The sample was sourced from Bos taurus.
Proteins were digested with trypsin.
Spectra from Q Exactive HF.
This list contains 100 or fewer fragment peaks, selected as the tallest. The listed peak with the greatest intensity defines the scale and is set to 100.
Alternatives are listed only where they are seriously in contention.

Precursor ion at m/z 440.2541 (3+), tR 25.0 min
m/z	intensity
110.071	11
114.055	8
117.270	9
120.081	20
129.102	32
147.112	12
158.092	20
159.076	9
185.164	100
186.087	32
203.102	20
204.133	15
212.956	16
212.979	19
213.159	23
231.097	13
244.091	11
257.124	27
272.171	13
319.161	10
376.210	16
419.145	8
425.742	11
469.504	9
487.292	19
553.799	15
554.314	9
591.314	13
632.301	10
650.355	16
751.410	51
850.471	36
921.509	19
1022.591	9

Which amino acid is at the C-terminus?
Arginine (R).

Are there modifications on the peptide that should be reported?
No, nothing to report.

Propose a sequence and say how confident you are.
LVNAAVTYSKPR, 99%

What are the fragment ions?
y2 +PR 272.171, y4 +SK 487.292, y5 +Y 650.355, y6 +T 751.410, y6++ 376.210, y7 +V 850.471, y7++ 425.742, y8 +A 921.509, y10++ +NA 553.799, b2 +LV 213.159, y1-NH3 158.092, a2 185.164, internal-NA 186.087, internal-NAA 257.124

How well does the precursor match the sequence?
Calculated m/z 440.2541 implies an error of 0.0 ppm.